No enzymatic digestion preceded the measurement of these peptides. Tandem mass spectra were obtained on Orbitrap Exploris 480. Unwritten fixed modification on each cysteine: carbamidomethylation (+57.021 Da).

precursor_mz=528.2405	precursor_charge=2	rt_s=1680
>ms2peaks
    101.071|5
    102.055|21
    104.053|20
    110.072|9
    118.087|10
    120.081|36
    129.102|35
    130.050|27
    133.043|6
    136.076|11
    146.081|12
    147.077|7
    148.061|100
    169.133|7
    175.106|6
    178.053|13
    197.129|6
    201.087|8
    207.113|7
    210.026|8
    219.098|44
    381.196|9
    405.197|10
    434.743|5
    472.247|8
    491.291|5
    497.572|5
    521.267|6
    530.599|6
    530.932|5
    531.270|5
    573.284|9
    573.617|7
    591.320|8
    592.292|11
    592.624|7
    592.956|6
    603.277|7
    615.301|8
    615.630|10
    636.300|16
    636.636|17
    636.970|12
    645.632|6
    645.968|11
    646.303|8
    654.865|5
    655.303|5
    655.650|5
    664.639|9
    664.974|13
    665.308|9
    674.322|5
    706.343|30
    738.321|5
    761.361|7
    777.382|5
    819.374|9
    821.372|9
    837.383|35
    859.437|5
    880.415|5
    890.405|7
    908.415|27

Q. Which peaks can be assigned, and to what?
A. 102.055 (imm E), 104.053 (imm M), 120.081 (imm F), 130.050 (y1-H2O), 148.061 (y1), 201.087 (y2-H2O), 207.113 (a2), 219.098 (y2), 591.320 (b5), 706.343 (b6), 819.374 (b7-H2O), 821.372 (y7), 837.383 (b7), 890.405 (b8-H2O), 908.415 (b8)

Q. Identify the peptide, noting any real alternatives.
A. FSKVEDMAE (high)